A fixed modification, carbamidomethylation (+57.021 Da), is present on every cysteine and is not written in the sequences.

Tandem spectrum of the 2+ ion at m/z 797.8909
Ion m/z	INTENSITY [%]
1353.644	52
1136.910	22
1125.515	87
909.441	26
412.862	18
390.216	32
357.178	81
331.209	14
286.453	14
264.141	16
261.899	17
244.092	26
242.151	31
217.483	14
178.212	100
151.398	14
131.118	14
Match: IQDISEIGFSDWGK, 90%
Chemical formula: C72H107N17O24
Error: -0.2 ppm
Matched intensity: 58%
Backbone bonds with an ion: 5 of 13
Measured neutral mass: 1593.767 Da
Order taken from the database: I1-Q2, S5-E6, I7-D11, W12-K14
Fragment annotation:
- 390.216: y3 +WGK
- 909.441: y8
- 1125.515: y10 +SE
- 1353.644: y12 +DI
- 242.151: b2 +IQ
- 357.178: b3 +D
- 244.092: int. QD

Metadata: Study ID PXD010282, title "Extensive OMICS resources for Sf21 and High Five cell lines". Species listed for the study: Spodoptera frugiperda and Trichoplusia ni. Protease: trypsin. Charge deconvolution was applied to those fragments whose charge was readable.